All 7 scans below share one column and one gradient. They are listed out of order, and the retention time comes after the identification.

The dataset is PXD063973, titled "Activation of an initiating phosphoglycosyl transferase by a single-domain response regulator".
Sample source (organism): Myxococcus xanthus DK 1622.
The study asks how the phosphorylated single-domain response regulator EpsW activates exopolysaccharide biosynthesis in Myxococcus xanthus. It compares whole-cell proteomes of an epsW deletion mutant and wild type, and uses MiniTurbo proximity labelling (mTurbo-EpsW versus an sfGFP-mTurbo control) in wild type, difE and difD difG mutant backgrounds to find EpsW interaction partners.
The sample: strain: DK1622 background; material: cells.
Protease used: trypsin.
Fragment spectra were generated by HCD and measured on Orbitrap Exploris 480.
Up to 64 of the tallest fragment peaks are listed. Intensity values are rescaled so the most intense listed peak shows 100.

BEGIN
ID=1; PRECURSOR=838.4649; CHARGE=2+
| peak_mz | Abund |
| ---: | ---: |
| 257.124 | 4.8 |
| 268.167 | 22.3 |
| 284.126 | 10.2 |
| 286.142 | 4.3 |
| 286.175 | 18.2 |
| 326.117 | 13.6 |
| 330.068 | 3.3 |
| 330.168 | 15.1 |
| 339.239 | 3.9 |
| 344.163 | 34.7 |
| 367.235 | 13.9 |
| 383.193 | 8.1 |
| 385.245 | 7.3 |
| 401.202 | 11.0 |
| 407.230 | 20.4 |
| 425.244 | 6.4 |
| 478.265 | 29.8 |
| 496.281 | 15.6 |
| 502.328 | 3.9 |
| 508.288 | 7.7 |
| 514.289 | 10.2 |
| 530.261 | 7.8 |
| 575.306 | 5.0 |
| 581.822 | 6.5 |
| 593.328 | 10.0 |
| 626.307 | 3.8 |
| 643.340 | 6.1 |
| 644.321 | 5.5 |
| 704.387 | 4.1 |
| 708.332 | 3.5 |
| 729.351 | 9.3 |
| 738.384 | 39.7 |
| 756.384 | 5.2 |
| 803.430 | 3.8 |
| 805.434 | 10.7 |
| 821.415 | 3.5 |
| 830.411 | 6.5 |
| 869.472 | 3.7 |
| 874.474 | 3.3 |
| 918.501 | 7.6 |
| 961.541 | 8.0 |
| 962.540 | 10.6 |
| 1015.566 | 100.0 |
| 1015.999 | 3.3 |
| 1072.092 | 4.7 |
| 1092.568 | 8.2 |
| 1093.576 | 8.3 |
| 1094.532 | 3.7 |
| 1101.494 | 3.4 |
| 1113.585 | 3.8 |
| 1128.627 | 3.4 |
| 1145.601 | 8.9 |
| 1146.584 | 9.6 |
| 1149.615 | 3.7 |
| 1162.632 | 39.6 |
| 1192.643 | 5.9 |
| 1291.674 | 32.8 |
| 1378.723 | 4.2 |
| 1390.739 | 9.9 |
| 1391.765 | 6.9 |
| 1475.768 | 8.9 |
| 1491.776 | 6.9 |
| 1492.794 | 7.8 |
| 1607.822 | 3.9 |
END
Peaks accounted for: y_4 502.328, y_6 704.387, y_7 805.434, y_8 918.501, y_9 1015.566, y_9 2+ 508.288, y_10 1162.632, y_10 2+ 581.822, y_11 1291.674, y_12 1390.739, y_13 1491.776, b_3 286.175, b_4 385.245, b_5 514.289, y_10-NH3 1145.601, b_3-H2O 268.167, b_4-H2O 367.235, b_5-H2O 496.281, b_6-H2O 643.340, int(TVE) 330.168
Interpretation: AITVEFPITSDELLK (prob. 0.99)
Retention time: 36.0 min

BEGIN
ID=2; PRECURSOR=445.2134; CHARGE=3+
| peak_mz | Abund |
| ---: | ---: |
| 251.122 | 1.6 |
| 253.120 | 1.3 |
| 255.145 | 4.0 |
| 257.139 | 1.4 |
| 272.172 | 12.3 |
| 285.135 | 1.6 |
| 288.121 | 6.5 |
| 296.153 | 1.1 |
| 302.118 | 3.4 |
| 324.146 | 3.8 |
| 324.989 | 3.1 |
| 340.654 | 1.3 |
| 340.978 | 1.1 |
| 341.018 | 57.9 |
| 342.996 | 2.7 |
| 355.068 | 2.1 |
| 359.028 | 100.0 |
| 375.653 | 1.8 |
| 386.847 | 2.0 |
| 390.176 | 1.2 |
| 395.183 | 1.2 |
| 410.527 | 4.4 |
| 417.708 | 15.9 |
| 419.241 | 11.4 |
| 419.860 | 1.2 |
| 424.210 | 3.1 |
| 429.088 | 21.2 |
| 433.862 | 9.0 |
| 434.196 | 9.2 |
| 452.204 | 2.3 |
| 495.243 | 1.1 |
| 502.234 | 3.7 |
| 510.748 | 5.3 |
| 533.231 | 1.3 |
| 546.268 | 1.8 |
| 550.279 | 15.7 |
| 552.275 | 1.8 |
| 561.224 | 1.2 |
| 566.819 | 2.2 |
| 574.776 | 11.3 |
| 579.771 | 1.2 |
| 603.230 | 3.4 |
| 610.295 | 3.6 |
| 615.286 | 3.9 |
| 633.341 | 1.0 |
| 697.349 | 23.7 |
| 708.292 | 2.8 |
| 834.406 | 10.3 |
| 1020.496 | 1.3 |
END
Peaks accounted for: y_2 272.172, y_3 419.241, y_4 550.279, y_5 697.349, y_6 834.406, y_6 2+ 417.708, y_7 1020.496, y_7 2+ 510.748, y_8 2+ 546.268, y_9 2+ 574.776, y_10 2+ 610.295, y_2-NH3 255.145, y_7-NH3 2+ 502.234, int(AWH) 395.183, int(GAWH) 452.204
Interpretation: NAGAWHFMFPR (prob. 0.99)
Retention time: 28.9 min

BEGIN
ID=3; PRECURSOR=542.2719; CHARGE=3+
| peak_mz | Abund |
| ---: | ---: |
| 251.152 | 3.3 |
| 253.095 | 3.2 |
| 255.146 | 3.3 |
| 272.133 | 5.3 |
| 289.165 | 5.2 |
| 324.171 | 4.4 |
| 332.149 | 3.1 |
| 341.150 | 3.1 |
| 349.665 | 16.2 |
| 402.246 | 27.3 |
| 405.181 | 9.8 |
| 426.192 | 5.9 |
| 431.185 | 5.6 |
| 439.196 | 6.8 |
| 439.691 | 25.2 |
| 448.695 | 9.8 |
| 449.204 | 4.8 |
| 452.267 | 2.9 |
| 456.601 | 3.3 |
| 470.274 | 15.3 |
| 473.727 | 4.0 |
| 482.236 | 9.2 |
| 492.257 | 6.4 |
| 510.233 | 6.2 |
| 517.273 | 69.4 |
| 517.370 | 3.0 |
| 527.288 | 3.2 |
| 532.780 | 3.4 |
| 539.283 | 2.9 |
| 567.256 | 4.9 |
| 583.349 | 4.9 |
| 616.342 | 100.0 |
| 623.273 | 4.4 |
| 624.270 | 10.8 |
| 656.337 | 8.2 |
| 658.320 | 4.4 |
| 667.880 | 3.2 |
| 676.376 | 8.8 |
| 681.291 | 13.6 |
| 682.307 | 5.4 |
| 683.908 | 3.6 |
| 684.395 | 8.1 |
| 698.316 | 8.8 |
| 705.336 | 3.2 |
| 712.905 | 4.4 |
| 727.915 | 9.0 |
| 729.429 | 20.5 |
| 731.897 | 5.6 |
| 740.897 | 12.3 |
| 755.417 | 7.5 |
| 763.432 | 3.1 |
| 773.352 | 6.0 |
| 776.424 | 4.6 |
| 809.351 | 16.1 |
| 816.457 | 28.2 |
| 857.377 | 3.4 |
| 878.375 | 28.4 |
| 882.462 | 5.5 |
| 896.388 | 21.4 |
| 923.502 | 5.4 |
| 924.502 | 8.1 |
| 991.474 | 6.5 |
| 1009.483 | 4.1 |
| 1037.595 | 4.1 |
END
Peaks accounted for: y_2 289.165, y_3 402.246, y_4 517.273, y_5 616.342, y_6 729.429, y_7 816.457, b_3 324.171, b_4 439.196, b_5 510.233, b_6 567.256, b_7 624.270, b_8 681.291, b_8 2+ 341.150, b_9 809.351, b_9 2+ 405.181, b_10 896.388, b_10 2+ 448.695, b_11 1009.483, y_2-NH3 272.133, y_9-H2O 2+ 492.257, b_8-H2O 2+ 332.149, b_10-H2O 878.375, b_10-H2O 2+ 439.691, b_11-H2O 991.474, a_5 482.236, int(HD) 253.095
Interpretation: SVHDAGGGQSLVDLNR (prob. 0.99)
Retention time: 17.5 min

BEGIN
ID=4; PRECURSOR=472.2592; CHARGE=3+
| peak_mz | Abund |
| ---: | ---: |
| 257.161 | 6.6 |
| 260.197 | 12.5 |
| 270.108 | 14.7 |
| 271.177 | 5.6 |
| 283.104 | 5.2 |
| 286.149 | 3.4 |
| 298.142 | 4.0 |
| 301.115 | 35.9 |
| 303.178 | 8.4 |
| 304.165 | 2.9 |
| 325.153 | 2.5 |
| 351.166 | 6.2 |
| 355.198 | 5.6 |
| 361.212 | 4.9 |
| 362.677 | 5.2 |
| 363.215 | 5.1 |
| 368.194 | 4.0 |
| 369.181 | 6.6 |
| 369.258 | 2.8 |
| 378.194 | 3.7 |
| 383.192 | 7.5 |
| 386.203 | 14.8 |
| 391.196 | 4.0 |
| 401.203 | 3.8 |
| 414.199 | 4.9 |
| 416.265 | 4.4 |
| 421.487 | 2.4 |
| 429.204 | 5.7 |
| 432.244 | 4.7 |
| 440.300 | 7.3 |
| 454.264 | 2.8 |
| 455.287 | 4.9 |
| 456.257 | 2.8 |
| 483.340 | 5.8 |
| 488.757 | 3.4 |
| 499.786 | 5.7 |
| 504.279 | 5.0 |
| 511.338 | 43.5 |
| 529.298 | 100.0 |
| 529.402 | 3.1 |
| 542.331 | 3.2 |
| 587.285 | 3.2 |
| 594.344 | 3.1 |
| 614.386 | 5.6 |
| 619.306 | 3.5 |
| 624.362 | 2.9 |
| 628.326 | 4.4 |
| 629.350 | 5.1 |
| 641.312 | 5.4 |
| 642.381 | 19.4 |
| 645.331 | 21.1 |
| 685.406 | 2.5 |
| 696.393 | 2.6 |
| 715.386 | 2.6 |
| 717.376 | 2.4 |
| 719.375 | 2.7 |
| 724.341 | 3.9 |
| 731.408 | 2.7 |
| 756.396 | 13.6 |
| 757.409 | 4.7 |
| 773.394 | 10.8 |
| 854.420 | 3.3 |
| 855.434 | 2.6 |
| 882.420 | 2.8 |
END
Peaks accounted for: y_2 303.178, y_3 416.265, y_5 645.331, y_6 773.394, b_3 369.258, b_4 440.300, b_5 511.338, b_6 642.381, y_2-NH3 286.149, y_6-H2O 2+ 378.194, b_6-H2O 624.362, a_5 483.340, a_6 614.386
Interpretation: RLVAAMQDNIQR (prob. 0.99)
Further peaks fit a co-eluting peptide: ADNIPGDLK (2+, m/z 471.75): y_2 260.197, b_3 301.115, b_4 414.199, y_4 432.244, y_5 529.298
Retention time: 16.1 min

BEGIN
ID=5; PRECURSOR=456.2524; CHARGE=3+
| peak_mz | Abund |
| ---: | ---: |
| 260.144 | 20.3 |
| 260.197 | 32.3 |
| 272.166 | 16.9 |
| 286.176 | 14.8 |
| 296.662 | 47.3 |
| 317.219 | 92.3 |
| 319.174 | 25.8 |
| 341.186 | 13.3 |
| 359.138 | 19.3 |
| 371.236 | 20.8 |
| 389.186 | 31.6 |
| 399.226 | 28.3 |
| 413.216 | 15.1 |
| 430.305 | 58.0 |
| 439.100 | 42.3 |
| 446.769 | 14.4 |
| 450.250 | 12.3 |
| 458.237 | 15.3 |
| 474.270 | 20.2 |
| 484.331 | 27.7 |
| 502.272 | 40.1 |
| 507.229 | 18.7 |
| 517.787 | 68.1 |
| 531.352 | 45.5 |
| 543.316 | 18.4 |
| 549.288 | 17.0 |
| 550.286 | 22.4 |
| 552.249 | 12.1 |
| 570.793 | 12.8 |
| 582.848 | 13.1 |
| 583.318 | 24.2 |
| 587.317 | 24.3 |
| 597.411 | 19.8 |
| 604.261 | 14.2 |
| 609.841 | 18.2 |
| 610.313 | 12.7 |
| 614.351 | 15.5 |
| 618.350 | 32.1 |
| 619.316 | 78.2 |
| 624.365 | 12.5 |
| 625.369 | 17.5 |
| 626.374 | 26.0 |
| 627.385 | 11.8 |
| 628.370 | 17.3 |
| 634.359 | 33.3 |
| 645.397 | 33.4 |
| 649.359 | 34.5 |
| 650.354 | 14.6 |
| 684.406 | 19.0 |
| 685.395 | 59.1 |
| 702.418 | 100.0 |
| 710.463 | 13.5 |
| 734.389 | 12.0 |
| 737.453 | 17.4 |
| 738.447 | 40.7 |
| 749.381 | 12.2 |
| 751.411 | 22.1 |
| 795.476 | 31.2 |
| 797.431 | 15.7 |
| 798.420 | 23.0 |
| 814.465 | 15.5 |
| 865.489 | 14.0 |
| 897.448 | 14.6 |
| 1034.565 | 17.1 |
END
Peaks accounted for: y_2 260.197, y_3 317.219, y_4 430.305, y_5 531.352, y_6 645.397, y_7 702.418, y_8 865.489, y_11 2+ 618.350, b_2 260.144, b_3 389.186, b_4 502.272, y_6-H2O 627.385, y_6-NH3 628.370, y_7-H2O 684.406, y_7-NH3 685.395, y_11-NH3 2+ 609.841, p-H2O 3+ 450.250
Interpretation: MKEIYGNTLGLK (prob. 0.99)
Retention time: 20.6 min

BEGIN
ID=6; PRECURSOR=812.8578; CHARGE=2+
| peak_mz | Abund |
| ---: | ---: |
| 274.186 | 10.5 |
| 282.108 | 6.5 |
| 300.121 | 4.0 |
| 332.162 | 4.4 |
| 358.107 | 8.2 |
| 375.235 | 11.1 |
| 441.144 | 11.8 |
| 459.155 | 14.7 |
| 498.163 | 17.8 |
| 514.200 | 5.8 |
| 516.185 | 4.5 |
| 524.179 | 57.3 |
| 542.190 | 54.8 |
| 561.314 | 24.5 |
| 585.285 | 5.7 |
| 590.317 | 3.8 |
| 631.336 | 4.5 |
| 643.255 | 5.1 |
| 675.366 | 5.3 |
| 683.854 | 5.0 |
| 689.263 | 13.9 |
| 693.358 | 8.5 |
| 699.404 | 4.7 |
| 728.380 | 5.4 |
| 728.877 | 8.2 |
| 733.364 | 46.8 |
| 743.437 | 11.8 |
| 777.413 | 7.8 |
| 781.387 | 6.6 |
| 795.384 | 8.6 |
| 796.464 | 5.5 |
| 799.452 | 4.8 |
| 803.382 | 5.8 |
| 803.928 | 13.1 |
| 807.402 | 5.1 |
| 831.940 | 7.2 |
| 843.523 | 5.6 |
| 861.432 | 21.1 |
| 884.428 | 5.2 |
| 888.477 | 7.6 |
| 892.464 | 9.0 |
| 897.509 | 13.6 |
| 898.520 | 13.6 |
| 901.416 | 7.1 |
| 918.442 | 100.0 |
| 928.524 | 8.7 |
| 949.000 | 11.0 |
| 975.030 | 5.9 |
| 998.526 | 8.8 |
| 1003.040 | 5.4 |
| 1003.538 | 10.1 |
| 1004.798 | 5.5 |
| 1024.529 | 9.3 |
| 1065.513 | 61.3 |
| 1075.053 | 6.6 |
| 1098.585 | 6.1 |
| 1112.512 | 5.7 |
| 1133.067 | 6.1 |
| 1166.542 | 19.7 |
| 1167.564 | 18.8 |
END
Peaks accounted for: y_2 274.186, y_3 375.235, y_4 561.314, y_6 733.364, y_8 918.442, y_9 1065.513, b_3 358.107, b_4 459.155, y_8-NH3 901.416, b_4-H2O 441.144, b_5-H2O 542.190, b_6-H2O 689.263
Interpretation: [Gln->pyro-Glu]-QMDTTFGQGDWTVR (prob. 0.99)
Retention time: 31.3 min

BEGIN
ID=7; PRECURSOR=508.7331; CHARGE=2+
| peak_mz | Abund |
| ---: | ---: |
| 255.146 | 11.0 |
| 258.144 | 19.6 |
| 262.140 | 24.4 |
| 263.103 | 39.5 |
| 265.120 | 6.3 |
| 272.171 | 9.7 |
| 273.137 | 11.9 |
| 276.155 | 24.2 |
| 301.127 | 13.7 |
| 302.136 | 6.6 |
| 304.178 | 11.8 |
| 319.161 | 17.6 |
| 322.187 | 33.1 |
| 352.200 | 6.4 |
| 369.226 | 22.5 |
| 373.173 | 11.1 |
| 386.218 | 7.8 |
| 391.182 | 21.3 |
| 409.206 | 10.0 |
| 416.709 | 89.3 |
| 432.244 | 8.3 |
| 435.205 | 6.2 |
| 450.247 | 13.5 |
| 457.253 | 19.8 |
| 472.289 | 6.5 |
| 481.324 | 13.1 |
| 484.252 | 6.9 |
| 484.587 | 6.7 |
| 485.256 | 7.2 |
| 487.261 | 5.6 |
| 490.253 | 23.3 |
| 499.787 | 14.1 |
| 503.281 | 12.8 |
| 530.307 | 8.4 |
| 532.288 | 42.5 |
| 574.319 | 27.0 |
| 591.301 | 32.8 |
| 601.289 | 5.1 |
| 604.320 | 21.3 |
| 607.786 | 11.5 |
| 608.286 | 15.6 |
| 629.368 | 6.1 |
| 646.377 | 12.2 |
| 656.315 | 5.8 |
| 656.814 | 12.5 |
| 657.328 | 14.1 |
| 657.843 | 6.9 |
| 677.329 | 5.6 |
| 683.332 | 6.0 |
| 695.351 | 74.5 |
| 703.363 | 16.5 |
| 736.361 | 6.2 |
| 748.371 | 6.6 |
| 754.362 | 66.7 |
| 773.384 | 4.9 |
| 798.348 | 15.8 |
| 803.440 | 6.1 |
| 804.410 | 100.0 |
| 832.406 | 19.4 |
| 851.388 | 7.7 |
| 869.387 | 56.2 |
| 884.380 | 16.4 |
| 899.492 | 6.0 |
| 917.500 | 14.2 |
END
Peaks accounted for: y_2 276.155, y_3 391.182, y_4 490.253, y_5 591.301, y_6 754.362, y_7 869.387, y_7 2+ 435.205, b_2 263.103, y_2-H2O 258.144, y_3-H2O 373.173, y_6-H2O 736.361, y_7-H2O 851.388
Interpretation: FDYTVDEK (prob. 0.99)
Retention time: 16.7 min